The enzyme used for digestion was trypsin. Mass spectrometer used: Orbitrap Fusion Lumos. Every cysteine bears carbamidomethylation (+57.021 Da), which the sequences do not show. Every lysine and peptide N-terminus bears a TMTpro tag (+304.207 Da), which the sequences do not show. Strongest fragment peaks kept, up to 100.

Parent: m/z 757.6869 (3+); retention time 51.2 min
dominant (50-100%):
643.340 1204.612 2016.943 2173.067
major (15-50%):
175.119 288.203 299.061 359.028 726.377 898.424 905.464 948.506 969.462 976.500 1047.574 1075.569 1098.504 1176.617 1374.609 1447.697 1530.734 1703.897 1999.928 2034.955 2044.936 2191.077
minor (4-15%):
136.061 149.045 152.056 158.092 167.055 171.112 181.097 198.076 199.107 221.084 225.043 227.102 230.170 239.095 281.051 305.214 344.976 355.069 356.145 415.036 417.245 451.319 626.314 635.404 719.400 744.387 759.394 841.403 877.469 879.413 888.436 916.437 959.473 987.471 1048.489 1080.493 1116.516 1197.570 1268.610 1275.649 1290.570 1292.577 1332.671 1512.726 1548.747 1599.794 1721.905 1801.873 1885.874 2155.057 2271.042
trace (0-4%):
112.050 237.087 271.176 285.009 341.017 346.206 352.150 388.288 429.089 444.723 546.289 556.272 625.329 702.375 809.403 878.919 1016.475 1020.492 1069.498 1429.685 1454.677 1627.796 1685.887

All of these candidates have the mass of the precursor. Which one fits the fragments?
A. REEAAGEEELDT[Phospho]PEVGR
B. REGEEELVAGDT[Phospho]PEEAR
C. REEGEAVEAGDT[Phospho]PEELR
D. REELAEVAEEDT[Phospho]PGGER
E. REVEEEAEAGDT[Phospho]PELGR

C, that is, REEGEAVEAGDT[Phospho]PEELR.

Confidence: 99%
Ions assigned: 175.12 (y1 +R), 288.20 (y2 +L), 417.25 (y3 +E), 546.29 (y4 +E), 643.34 (y5 +P), 719.40 (b3 +REE), 905.46 (b5 +GE), 976.50 (b6 +A), 1075.57 (b7 +V), 1204.61 (b8 +E), 1275.65 (b9 +A), 1332.67 (b10 +G), 1447.70 (b11 +D), 158.09 (y1-NH3), 271.18 (y2-NH3), 625.33 (y5-H2O), 626.31 (y5-NH3), 726.38 (y6-H3PO4), 841.40 (y7-H3PO4), 898.42 (y8-H3PO4), 969.46 (y9-H3PO4), 1098.50 (y10-H3PO4), 1197.57 (y11-H3PO4), 1268.61 (y12-H3PO4), 1454.68 (y14-H3PO4), 702.38 (b3-NH3), 759.39 (b4-NH3), 888.44 (b5-NH3), 444.72 (b5-NH3++), 959.47 (b6-NH3), 1429.69 (b11-H2O), 1530.73 (b12-H3PO4), 1627.80 (b13-H3PO4), 878.92 (b14-H3PO4++), 1885.87 (b15-H3PO4), 877.47 (a5), 948.51 (a6), 1047.57 (a7), 1176.62 (a8), 2271.04 (precursor), 171.11 (int. AV), 199.11 (int. PE-CO), 227.10 (int. PE), 356.15 (int. PEE), 305.21 (tag ion), 879.41 (b14-H3PO4++ isotope)